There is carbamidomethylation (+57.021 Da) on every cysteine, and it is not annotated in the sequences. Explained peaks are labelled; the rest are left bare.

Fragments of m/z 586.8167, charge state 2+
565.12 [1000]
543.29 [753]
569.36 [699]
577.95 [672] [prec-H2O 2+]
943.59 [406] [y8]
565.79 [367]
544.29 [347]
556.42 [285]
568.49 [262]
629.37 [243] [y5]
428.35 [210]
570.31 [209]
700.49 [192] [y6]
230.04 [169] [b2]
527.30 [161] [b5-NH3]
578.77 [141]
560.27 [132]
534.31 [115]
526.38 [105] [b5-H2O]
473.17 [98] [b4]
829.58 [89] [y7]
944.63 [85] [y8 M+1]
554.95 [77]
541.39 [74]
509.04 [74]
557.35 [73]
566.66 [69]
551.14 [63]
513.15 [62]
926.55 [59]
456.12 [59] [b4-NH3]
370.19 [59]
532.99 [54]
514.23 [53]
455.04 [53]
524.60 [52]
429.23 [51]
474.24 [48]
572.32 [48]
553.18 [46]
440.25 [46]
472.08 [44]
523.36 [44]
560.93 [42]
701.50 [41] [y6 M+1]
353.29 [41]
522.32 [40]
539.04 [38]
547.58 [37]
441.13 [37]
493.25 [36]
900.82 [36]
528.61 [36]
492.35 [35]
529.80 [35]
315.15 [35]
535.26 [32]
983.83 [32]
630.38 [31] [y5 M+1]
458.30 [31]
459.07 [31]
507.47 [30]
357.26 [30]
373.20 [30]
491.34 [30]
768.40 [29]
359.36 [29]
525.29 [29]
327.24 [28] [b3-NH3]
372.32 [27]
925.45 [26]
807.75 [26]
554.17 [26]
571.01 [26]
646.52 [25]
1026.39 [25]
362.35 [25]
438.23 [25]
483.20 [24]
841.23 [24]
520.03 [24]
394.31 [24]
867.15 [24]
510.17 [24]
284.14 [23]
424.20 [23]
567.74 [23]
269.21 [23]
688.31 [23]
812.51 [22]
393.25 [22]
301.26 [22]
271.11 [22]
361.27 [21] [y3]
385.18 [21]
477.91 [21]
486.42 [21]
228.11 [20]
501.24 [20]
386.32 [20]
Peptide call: TQNEAPK(carb)LTK
Assignment confidence: toss-up
Alternatives: TQNEAPKLTK(carb) - long shot
Too few site-determining ions to place the modification firmly.
Protein match: Quinol oxidase subunit 2 (qoxA, P34957)
Measured neutral mass: 1171.619 Da

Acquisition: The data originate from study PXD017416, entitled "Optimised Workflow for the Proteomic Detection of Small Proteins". The sample analysed here came from Bacillus subtilis subsp. subtilis str. 168. The sample: strain: 168 trp+; material: cells; extract: Lys-C digest; method: LTQ Orbitrap Elite, CID. Method used for fragmentation: CID. Fragment masses are of low resolution, good to about 0.5 m/z.